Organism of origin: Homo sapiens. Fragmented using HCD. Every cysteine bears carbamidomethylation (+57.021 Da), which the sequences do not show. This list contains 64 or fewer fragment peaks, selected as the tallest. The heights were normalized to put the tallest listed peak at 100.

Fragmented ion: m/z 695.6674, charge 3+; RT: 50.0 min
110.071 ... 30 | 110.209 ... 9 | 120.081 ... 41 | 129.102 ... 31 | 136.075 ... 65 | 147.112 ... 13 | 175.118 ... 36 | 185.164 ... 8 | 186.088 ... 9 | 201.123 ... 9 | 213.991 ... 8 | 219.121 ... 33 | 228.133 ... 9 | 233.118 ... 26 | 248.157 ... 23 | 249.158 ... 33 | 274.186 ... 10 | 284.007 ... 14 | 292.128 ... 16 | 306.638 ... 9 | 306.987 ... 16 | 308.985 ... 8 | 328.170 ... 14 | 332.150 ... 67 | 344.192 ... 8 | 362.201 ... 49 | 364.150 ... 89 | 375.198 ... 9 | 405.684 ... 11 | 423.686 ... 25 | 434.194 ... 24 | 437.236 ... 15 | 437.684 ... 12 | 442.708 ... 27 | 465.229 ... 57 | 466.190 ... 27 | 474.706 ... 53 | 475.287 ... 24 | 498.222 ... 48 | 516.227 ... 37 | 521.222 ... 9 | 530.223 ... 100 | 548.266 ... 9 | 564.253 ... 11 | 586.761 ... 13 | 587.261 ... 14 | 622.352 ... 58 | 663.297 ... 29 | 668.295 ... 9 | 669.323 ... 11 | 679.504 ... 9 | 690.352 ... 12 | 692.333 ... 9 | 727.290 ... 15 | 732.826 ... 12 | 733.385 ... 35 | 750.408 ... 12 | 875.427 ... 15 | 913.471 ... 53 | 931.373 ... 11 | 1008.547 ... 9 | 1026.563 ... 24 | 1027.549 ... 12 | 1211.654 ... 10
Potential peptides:
* RGNHM(ox)DFGQLYQFLNTK [99%]
Mods: oxidation on M5; Elemental formula: C92H137N27O27S; Intensity explained: 63%; Backbone bonds with an ion: 14 of 16; From protein: RWD domain-containing protein 2B (RWDD2B, P57060); Residues the ladder does not order: R1-N3
Fragment ions: 110.071 = imm(H), 120.081 = imm(F), 129.102 = y1-H2O, 136.075 = imm(Y), 147.112 = y1, 186.088 = int. GQ, 228.133 = int. LN, 233.118 = b4^2, 248.157 = y2, 292.128 = int. YQ, 306.638 = b5^2, 328.170 = b3, 344.192 = y3-H2O, 362.201 = y3, 364.150 = b6^2, 375.198 = int. FLN, 437.236 = a4, 437.684 = b7^2, 465.229 = b4, 466.190 = b8^2, 475.287 = y4, 521.222 = b9-H2O^2, 530.223 = b9^2, 548.266 = b5-CH4SO, 586.761 = b10^2, 587.261 = b10^2 isotope, 622.352 = y5, 663.297 = b6-CH4SO, 668.295 = b11^2, 727.290 = b6, 733.385 = y6-NH3, 750.408 = y6, 913.471 = y7, 931.373 = b8, 1008.547 = y8-H2O, 1026.563 = y8, 1211.654 = y10